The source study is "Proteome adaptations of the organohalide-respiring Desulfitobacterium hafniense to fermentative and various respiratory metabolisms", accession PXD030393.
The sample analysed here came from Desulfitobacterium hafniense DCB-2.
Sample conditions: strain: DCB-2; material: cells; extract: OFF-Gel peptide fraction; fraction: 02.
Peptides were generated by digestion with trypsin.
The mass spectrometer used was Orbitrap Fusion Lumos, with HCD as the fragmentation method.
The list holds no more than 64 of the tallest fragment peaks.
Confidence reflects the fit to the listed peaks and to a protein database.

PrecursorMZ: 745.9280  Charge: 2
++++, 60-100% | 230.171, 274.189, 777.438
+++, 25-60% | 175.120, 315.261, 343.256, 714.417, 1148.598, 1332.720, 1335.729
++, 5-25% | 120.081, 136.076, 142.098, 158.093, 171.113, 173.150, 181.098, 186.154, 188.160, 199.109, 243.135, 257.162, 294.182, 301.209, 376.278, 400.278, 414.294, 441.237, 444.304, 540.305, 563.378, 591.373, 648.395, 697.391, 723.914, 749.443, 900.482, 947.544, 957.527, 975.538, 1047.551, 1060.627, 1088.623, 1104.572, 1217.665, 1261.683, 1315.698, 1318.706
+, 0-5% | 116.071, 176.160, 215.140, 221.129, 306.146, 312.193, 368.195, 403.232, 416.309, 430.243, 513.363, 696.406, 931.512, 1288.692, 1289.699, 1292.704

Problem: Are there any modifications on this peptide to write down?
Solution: Yes. On the peptide: a TMT 6/10/11-plex tag on the N-terminus.

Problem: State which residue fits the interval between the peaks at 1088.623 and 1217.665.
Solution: That is a gap of 129.042, so it matches glutamate (E) (residue mass 129.043).

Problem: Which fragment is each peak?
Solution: y1 +R 175.120, y2 +V 274.189, y3 +E 403.232, y6 +PTL 714.417, y8 +GE 900.482, y9 +F 1047.551, y10 +T 1148.598, b1 +(+229.16)-L 343.256, b2 +T 444.304, b3 +F 591.373, b4 +G 648.395, b5 +E 777.438, b7 +PT 975.538, b8 +L 1088.623, b9 +E 1217.665, y1-NH3 158.093, y2-NH3 257.162, y6-H2O 696.406, y6-NH3 697.391, b7-H2O 957.527, a1 315.261, a2 416.309, a3 563.378, a5 749.443, a7 947.544, a8 1060.627, int PT-CO 171.113, int PT-H2O 181.098, int PT 199.109, int TL 215.140, int LE 243.135, int PTL-H2O 294.182, int TFG 306.146, int PTL 312.193, int EPTL 441.237, int PTLEV 540.305, F immonium 120.081, tag ion 230.171

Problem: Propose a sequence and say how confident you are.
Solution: (+229.16)-LTFGEPTLEVR, probability 0.99

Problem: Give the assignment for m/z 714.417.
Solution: It is y6 at m/z 714.417: the last 6 residues (PTLEVR), charge 1+.

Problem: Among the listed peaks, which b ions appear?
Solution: b1, b2, b3, b4, b5, b7, b8 and b9.